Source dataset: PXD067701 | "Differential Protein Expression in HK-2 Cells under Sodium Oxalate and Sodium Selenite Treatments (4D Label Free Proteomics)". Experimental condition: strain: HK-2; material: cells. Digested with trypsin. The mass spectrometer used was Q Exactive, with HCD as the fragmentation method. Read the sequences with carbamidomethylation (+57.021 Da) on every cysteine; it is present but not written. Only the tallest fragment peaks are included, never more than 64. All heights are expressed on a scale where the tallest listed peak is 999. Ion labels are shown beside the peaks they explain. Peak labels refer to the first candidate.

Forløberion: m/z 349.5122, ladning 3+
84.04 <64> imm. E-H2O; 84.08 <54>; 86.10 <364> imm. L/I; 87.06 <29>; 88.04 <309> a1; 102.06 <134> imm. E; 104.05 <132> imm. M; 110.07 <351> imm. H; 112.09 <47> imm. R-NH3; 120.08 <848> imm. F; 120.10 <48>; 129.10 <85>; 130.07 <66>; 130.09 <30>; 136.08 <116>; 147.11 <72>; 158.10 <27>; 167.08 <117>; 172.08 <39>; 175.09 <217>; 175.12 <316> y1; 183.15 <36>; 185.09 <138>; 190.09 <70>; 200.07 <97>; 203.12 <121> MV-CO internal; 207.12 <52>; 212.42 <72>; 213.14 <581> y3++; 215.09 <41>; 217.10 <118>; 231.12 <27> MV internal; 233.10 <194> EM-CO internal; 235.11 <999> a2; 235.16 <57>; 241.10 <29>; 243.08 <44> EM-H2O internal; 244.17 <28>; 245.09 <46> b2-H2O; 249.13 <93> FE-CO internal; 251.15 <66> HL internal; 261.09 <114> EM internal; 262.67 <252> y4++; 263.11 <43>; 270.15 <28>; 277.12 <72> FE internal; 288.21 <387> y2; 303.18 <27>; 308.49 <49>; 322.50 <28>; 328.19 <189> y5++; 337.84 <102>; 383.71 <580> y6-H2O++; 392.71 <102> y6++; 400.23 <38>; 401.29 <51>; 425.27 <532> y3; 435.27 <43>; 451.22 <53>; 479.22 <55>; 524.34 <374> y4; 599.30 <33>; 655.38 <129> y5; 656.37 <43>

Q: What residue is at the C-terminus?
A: Arginine, written R.

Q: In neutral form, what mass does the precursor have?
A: 1045.515 Da, which is the difference m/z − 1.00728 multiplied by 3.

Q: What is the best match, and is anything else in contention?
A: DFEMVHLR
Probability: 99%

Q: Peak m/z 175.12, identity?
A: The signal at m/z 175.12 corresponds to y1, namely the last residue (R), charge 1+.

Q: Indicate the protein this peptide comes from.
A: Rab3 GTPase-activating protein catalytic subunit (RAB3GAP1, Q15042), residues 189 to 196.

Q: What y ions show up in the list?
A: y1, y2, y3, y4, y5 and y6.